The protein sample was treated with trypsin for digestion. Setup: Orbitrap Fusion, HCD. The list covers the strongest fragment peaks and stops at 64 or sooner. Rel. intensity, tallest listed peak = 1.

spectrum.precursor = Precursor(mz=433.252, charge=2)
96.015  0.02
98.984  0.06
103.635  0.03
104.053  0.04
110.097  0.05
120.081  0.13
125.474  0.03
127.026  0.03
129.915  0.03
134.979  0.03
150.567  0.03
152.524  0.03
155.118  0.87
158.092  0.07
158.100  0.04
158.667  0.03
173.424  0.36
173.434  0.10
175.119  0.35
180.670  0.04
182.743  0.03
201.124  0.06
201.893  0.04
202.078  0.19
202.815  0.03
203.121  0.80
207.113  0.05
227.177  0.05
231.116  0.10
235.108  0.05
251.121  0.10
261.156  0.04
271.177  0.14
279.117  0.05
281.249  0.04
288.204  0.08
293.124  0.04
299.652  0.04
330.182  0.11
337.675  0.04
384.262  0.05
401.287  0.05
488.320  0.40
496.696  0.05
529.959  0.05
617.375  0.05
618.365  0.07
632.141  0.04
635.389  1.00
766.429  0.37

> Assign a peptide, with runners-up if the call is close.
VMFSLLR, 0.99

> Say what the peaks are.
| m/z | ion |
|---|---|
| 104.053 | Imm-M |
| 120.081 | Imm-F |
| 158.092 | y1-17 |
| 175.119 | y1 |
| 201.124 | SL internal |
| 203.121 | a2 |
| 207.113 | FS-28 internal |
| 227.177 | LL internal |
| 231.116 | b2 |
| 235.108 | FS internal |
| 251.121 | MF-28 internal |
| 271.177 | y2-17 |
| 279.117 | MF internal |
| 288.204 | y2 |
| 384.262 | y3-17 |
| 401.287 | y3 |
| 488.320 | y4 |
| 617.375 | y5-18 |
| 618.365 | y5-17 |
| 635.389 | y5 |
| 766.429 | y6 |

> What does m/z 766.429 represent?
m/z 766.429 corresponds to y6, i.e. the last 6 residues (MFSLLR), charge 1+.

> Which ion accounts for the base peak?
The identity of the m/z 635.389 peak is y5: the last 5 residues (FSLLR), charge 1+.